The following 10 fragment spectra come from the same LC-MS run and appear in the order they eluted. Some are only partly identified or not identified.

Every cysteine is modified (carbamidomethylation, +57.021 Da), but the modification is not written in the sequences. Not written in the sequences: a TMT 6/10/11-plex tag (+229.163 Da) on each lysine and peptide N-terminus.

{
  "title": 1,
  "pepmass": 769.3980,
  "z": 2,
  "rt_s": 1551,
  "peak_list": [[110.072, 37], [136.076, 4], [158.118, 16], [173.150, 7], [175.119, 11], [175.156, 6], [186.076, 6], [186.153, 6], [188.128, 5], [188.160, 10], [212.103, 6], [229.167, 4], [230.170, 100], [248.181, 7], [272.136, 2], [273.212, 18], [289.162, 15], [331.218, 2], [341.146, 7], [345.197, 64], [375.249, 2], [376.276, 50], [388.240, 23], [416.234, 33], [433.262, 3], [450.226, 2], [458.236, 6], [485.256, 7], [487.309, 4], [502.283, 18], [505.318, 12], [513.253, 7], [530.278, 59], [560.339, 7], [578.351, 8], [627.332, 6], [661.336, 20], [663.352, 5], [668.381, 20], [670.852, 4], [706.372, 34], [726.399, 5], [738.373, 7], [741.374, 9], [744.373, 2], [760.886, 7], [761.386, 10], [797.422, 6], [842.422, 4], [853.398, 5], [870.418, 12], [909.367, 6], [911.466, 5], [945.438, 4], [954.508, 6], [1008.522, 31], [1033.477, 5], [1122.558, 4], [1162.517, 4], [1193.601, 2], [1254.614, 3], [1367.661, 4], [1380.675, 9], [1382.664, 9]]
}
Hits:
1. N[Deamidated]ANPNEYEK (0.99)
Modifications: deamidation on N1
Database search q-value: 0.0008
From protein: Myosin-binding protein C, slow-type (Mybpc1, A0A571BEN1)
Organism: Mus musculus
Assignments: 230.17 tag ion | 345.20 b(1) | 530.28 b(3) | 376.28 y(1) | 416.23 b(2) | 1008.52 y(6) | 388.24 a(2) | 668.38 y(3) | 502.28 a(3) | 505.32 y(2) | 870.42 b(6) | 761.39 precursor-NH3 2+ isotope | 741.37 b(5) | 513.25 b(3)-NH3 | 760.89 precursor-NH3 2+ | 341.15 internal PNE | 797.42 y(4) | 212.10 internal NP | 627.33 b(4) | 911.47 y(5) | 1033.48 b(7) | 1162.52 b(8) | 487.31 y(2)-H2O | 1122.56 y(7) | 136.08 imm. Y | 842.42 a(6) | 1193.60 y(8)

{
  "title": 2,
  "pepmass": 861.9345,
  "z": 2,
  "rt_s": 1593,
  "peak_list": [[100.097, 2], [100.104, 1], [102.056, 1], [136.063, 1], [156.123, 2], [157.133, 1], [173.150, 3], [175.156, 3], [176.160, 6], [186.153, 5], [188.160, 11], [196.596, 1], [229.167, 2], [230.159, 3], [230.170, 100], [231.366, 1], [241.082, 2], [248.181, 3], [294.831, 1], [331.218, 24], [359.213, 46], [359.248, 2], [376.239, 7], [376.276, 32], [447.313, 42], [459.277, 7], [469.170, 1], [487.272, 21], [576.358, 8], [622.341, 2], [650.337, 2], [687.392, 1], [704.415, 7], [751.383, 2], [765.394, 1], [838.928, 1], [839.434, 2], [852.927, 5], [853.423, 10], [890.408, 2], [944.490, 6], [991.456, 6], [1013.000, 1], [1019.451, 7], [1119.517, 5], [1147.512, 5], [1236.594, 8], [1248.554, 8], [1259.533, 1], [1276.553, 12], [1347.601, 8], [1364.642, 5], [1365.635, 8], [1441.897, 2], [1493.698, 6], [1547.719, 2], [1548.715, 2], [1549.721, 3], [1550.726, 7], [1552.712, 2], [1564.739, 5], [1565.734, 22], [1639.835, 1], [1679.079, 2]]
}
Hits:
1. EQYEE[Dehydrated]EQEAK (0.55)
2. EQYE[Dehydrated]EEQEAK (0.20)
3. EQYEEE[Dehydrated]QEAK (0.15)
The fragments leave the site open.
Assignments for the leading candidate: 230.17 tag ion | 359.21 b(1) | 447.31 y(2) | 376.28 y(1) | 331.22 a(1) | 487.27 b(2) | 1276.55 b(8) | 853.42 precursor-NH3 2+ | 1236.59 y(8) | 1347.60 b(9) | 1248.55 a(8) | 576.36 y(3) | 459.28 a(2) | 1019.45 b(6) | 704.42 y(4) | 991.46 a(6) | 944.49 y(6) | 852.93 precursor-H2O 2+ | 1147.51 b(7) | 1119.52 a(7) | 650.34 b(3) | 890.41 b(5) | 359.25 y(1)-NH3 | 241.08 internal EE[Dehydrated] | 622.34 a(3) | 687.39 y(4)-NH3 | 1259.53 b(8)-NH3 | 102.06 imm. E

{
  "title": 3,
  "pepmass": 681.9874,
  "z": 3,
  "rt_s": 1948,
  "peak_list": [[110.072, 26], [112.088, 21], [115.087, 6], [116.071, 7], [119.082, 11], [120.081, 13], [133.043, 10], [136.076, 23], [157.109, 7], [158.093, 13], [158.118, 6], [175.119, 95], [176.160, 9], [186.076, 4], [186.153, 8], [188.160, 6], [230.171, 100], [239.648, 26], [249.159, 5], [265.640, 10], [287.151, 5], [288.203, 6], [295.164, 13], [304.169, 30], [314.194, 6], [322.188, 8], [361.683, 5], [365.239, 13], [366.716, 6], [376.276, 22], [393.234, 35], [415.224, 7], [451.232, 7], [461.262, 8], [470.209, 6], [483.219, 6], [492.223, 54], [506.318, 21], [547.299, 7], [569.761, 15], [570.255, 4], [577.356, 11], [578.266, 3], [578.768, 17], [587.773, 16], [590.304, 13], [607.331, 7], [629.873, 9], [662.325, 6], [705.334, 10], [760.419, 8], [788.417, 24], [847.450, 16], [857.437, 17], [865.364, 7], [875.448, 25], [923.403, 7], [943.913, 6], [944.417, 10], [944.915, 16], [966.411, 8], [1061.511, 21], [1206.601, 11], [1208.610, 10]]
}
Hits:
1. YLAD[Dehydrated]GGSADTCDEFRR (0.85)
2. anything else (0.15)
Modifications: dehydration on D4
From protein: Ankyrin repeat domain-containing protein 2 (Ankrd2, Q9WV06)
Organism: Mus musculus
Assignments: 230.17 tag ion | 175.12 y(1) | 492.22 y(7) 2+ | 393.23 b(1) | 304.17 y(4) 2+ | 239.65 y(3) 2+ | 875.45 b(7) | 788.42 b(6) | 136.08 imm. Y | 112.09 imm. R-NH3 | 506.32 b(2) | 1061.51 b(9) | 857.44 b(7)-H2O | 847.45 a(7) | 295.16 y(4)-H2O 2+ | 158.09 y(1)-NH3 | 120.08 imm. F | 365.24 a(1) | 590.30 y(4)-NH3 | 577.36 b(3) | 133.04 imm. C(cam) | 705.33 y(5)-NH3 | 461.26 y(3)-NH3 | 760.42 a(6) | 966.41 y(7)-NH3 | 607.33 y(4) | 865.36 y(6)-NH3 | 157.11 y(1)-H2O | 483.22 y(7)-H2O 2+ | 314.19 y(2)-NH3 | 361.68 y(5) 2+

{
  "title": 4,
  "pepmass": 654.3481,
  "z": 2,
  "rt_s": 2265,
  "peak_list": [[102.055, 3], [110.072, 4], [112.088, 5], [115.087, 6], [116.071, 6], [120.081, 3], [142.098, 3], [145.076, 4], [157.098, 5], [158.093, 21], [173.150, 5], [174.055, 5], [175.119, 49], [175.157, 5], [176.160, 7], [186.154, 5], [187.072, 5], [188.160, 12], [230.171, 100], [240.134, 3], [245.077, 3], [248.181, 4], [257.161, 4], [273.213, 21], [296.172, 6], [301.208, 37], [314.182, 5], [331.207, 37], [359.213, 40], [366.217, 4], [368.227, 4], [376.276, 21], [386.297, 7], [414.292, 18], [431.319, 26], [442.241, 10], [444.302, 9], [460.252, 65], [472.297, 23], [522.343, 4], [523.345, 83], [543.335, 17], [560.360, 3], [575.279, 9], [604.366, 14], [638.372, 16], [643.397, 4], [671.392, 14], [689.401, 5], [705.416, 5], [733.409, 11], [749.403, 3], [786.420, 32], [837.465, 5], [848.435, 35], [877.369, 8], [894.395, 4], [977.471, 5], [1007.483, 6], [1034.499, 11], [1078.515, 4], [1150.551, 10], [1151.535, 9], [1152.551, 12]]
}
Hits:
1. ALW[Trp->Kynurenin]EDEGVR (0.90)
Modifications: oxidation to kynurenine on W3
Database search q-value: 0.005
From protein: Guanine nucleotide-binding protein G(s) subunit alpha isoforms XLas (Gnas, Q6R0H7)
Organism: Mus musculus
Assignments: 230.17 tag ion | 460.25 y(4) | 175.12 y(1) | 301.21 b(1) | 331.21 y(3) | 848.44 b(5) | 158.09 y(1)-NH3 | 273.21 a(1) | 414.29 b(2) | 604.37 b(3) | 1034.50 b(7) | 733.41 b(4) | 442.24 y(4)-H2O | 575.28 y(5) | 877.37 y(7)-NH3 | 386.30 a(2) | 1007.48 y(8) | 977.47 b(6) | 112.09 imm. R-NH3 | 187.07 internal EG | 314.18 y(3)-NH3 | 157.10 internal GV | 705.42 a(4) | 257.16 y(2)-NH3 | 894.40 y(7) | 245.08 internal ED | 102.06 imm. E

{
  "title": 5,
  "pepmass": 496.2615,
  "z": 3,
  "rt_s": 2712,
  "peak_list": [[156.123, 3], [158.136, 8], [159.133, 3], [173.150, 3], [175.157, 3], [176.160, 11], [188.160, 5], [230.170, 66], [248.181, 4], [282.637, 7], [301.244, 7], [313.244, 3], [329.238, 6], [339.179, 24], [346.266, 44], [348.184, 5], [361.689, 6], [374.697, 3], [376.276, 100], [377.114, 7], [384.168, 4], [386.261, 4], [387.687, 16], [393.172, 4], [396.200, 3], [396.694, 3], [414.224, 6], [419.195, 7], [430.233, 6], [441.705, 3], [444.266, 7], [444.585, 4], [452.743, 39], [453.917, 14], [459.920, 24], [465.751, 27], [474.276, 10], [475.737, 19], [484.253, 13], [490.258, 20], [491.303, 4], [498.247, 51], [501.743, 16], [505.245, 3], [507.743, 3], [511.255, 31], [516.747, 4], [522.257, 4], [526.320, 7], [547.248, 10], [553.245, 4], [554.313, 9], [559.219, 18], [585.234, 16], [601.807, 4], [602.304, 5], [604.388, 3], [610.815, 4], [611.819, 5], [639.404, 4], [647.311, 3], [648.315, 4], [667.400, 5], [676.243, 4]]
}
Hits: no peptide assigned

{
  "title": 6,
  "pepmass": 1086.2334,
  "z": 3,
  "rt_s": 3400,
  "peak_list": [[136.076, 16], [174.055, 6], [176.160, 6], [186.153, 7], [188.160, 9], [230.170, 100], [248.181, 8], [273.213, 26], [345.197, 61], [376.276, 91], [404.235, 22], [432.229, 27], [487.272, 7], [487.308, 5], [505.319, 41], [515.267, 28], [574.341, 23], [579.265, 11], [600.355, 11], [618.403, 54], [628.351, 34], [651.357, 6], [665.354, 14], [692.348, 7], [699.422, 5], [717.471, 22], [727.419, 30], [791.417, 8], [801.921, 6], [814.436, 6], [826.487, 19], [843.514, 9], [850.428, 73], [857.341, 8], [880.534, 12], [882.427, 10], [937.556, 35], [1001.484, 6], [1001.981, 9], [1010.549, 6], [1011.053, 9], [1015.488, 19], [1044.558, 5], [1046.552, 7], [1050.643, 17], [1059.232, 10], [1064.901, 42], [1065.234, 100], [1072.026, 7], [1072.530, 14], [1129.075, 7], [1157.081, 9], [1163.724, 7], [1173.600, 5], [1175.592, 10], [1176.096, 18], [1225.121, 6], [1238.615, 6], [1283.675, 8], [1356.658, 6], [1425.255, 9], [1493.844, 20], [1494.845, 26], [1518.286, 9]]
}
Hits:
1. DSM[Oxidation]IVVW[Dioxidation]ERPASDGGSEILGYVLEK (0.85)
2. anything else (0.15)
Modifications: oxidation on M3 and dioxidation on W7
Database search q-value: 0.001
From protein: Titin (Ttn, A2ASS6)
Organism: Mus musculus
Assignments: 230.17 tag ion | 1065.23 precursor-CH4SO 3+ isotope | 376.28 y(1) | 345.20 b(1) | 618.40 y(3) | 1064.90 precursor-CH4SO 3+ | 505.32 y(2) | 937.56 y(6) | 628.35 b(4)-CH4SO | 727.42 b(5)-CH4SO | 515.27 b(3)-CH4SO | 432.23 b(2) | 1494.85 y(12) isotope | 717.47 y(4) | 404.24 a(2) | 1493.84 y(12) | 826.49 b(6)-CH4SO | 1176.10 y(19)-NH3 2+ isotope | 1050.64 y(7) | 136.08 imm. Y | 880.53 y(5) | 579.27 b(3) | 882.43 b(13) 2+ | 1175.59 y(19)-NH3 2+ | 1011.05 y(17) 2+ isotope | 791.42 b(5) | 1163.72 y(8) | 692.35 b(4) | 1225.12 y(20)-NH3 2+ | 1010.55 y(17) 2+ | 487.31 y(2)-H2O | 1044.56 b(7)-CH4SO | 1173.60 b(8)-CH4SO

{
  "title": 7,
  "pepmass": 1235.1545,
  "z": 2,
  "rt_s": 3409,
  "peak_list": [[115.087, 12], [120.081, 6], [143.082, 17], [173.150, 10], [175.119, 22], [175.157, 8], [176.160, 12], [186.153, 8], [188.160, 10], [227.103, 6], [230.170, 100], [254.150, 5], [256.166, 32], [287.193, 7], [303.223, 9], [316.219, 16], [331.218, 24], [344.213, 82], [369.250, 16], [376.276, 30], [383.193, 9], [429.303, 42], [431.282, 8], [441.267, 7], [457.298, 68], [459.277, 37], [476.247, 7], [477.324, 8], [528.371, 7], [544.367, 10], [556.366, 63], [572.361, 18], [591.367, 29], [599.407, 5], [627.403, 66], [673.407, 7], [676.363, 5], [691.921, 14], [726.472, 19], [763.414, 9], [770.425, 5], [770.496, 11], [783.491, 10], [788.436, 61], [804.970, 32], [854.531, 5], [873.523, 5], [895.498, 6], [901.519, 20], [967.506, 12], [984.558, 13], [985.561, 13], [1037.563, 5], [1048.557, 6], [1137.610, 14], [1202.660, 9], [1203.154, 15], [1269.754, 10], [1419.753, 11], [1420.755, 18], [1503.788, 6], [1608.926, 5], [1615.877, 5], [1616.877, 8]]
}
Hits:
1. TQLTDLM[Oxidation]PGVEYVVTVTAER isolated at M+2 (0.99)
Modifications: oxidation on M7
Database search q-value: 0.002
Assignments: 230.17 tag ion | 788.44 b(5) | 459.28 b(2) | 331.22 b(1) | 175.12 y(1) | 901.52 b(6) | 1420.76 y(13) isotope | 572.36 b(3) | 985.56 b(7)-CH4SO isotope | 984.56 b(7)-CH4SO | 1419.75 y(13) | 544.37 a(3) | 383.19 internal PGVE | 303.22 a(1) | 1616.88 y(15)-CH4SO isotope | 431.28 a(2) | 673.41 b(4) | 441.27 b(2)-H2O | 476.25 y(4) | 1048.56 b(7) | 873.52 a(6) | 1615.88 y(15)-CH4SO | 254.15 internal PGV | 1037.56 y(9) | 676.36 y(6) | 770.43 b(5)-H2O

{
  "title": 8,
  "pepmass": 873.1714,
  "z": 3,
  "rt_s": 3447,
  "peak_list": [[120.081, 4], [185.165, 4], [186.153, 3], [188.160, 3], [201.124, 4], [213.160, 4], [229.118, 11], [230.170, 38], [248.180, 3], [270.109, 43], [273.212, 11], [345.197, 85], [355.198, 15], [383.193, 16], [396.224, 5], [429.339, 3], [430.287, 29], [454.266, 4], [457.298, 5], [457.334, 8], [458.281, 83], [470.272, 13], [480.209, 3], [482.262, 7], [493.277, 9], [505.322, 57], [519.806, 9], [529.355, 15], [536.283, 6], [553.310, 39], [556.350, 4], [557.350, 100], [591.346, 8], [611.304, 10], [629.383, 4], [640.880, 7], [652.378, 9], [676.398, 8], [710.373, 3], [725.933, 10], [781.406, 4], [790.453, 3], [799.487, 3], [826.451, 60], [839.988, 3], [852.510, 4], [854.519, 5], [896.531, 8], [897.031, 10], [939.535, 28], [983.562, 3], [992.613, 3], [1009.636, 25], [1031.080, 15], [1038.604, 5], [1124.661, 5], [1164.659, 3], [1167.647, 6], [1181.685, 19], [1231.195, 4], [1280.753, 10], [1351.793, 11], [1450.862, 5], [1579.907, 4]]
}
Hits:
1. DIVPGDIVEVAVGDKVPAD[Dehydrated]IR (0.65)
2. DIVPGDIVEVAVGDKVPAD[Dehydrated]LR (0.20)
3. anything else (0.15)
I/L variants: identical fragment masses.
Assignments for the leading candidate: 557.35 b(3) | 345.20 b(1) | 458.28 b(2) | 826.45 b(6) | 505.32 y(7) 2+ | 270.11 internal PGD | 553.31 y(5) | 230.17 tag ion | 430.29 a(2) | 939.54 b(7) | 1009.64 y(7) | 1181.69 y(9) | 383.19 internal PGDI | 1031.08 y(18) 2+ | 529.36 a(3) | 1351.79 y(11) | 229.12 internal DI | 611.30 internal PGDIVE | 897.03 y(15) 2+ isotope | 1280.75 y(10) | 725.93 y(12) 2+ | 652.38 y(6) | 896.53 y(15) 2+ | 676.40 y(11) 2+ | 591.35 y(9) 2+ | 457.33 internal KV | 482.26 internal PGDIV | 640.88 y(10) 2+ | 1167.65 b(9) | 536.28 y(5)-NH3 | 1450.86 y(12) | 1124.66 y(8) | 1038.60 b(8) | 201.12 internal DI-CO | 629.38 internal VGDK | 1579.91 y(13) | 185.17 internal IV-CO | 213.16 internal IV | 983.56 b(15) 2+ | 429.34 internal KV-CO | 790.45 y(13) 2+ | 992.61 y(7)-NH3 | 839.99 y(14) 2+ | 1164.66 y(9)-NH3

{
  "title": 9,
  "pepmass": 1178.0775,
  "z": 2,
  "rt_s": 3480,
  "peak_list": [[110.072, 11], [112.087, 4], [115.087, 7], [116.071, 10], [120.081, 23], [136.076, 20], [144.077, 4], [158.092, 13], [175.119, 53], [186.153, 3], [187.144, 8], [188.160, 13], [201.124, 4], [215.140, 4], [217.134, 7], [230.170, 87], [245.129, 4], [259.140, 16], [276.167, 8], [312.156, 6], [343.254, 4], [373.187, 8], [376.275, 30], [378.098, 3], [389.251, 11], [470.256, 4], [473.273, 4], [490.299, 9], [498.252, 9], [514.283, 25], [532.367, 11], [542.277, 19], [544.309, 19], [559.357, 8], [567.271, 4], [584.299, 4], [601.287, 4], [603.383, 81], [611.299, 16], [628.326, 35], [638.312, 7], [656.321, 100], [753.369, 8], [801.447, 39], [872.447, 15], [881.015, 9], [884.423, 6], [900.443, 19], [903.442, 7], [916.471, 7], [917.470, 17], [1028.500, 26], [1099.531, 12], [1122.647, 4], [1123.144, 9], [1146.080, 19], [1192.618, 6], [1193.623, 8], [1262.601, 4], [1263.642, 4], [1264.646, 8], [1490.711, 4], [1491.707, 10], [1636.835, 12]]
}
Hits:
1. GD[Dehydrated]GTNPFQAYLDM[Oxidation]DLTLTR (0.65)
2. GDGT[Dehydrated]NPFQAYLDM[Oxidation]DLTLTR (0.25)
3. anything else (0.10)
The fragments leave the site open.
From protein: Reticulon-2 (Rtn2, O70622)
Organism: Mus musculus
Assignments for the leading candidate: 656.32 b(5) | 230.17 tag ion | 603.38 y(5) | 175.12 y(1) | 801.45 y(7)-CH4SO | 628.33 a(5) | 1028.50 b(8) | 514.28 a(4) | 120.08 imm. F | 136.08 imm. Y | 542.28 b(4) | 1146.08 precursor-CH4SO 2+ | 900.44 b(7) | 259.14 y(2)-NH3 | 872.45 a(7) | 158.09 y(1)-NH3 | 1099.53 b(9) | 389.25 y(3) | 490.30 y(4) | 187.14 internal LT-CO | 373.19 internal PFQ | 276.17 y(2) | 1193.62 y(10)-CH4SO isotope | 753.37 b(6) | 916.47 y(8)-CH4SO | 638.31 b(5)-H2O | 217.13 internal PF-CO | 1192.62 y(10)-CH4SO | 112.09 imm. R-NH3 | 215.14 internal LT | 245.13 internal PF | 473.27 y(4)-NH3 | 1262.60 b(10) | 1490.71 b(12) | 378.10 internal DM[Oxidation]D

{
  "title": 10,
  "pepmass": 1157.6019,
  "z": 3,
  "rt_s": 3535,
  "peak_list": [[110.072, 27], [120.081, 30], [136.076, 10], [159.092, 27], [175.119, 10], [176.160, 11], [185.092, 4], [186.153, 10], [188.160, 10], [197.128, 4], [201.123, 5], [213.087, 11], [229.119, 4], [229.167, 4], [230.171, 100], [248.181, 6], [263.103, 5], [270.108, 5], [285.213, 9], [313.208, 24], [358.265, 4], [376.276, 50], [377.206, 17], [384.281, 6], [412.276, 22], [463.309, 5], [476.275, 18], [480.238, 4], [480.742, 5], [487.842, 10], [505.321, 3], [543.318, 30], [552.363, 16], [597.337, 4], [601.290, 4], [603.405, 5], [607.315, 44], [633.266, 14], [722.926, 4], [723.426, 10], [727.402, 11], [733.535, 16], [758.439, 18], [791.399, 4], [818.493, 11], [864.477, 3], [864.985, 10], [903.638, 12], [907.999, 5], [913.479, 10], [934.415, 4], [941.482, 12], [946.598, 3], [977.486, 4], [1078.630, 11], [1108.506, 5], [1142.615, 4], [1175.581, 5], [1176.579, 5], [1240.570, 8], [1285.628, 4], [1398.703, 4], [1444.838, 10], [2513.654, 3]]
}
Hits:
1. M[Oxidation]VMPSWFDLMGLSPDAPEDEAGIKK isolated at M+3 (0.99)
Modifications: oxidation on M1
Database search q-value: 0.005
From protein: Acyl-protein thioesterase 2 (Lypla2, Q9WTL7)
Organism: Mus musculus
Assignments: 230.17 tag ion | 376.28 y(1) | 607.32 b(3) | 543.32 b(3)-CH4SO | 120.08 imm. F | 159.09 imm. W | 412.28 b(2)-CH4SO | 758.44 y(10) 2+ | 476.28 b(2) | 377.21 b(1) | 552.36 y(6) 2+ | 733.54 y(2) | 633.27 internal PSWFD | 903.64 y(4) | 727.40 b(5)-CH4SO | 487.84 y(5) 2+ | 723.43 y(9) 2+ isotope | 1444.84 y(9) | 913.48 b(6)-CH4SO | 864.99 y(12) 2+ isotope | 1176.58 b(8)-CH4SO isotope | 1175.58 b(8)-CH4SO | 908.00 y(13) 2+ | 791.40 b(5) | 977.49 b(6) | 722.93 y(9) 2+ | 358.27 y(1)-H2O | 864.48 y(12) 2+

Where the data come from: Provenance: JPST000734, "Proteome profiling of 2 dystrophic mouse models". Derived from Mus musculus. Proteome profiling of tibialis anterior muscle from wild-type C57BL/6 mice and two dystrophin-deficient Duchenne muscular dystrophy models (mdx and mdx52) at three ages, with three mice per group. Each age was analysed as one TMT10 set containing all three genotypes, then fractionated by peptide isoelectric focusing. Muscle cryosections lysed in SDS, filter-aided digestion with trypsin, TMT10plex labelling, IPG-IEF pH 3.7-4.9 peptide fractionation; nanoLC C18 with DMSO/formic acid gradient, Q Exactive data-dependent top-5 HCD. Conditions of this sample: strain: C57BL/6 background; material: tibialis anterior muscle; health: mixed: healthy and Duchenne muscular dystrophy models; multiplexed genotypes: wild type, mdx, mdx52 (3 mice each); fraction: IEF fraction 26. Digested with trypsin. MS instrument: Q Exactive | fragmentation: HCD.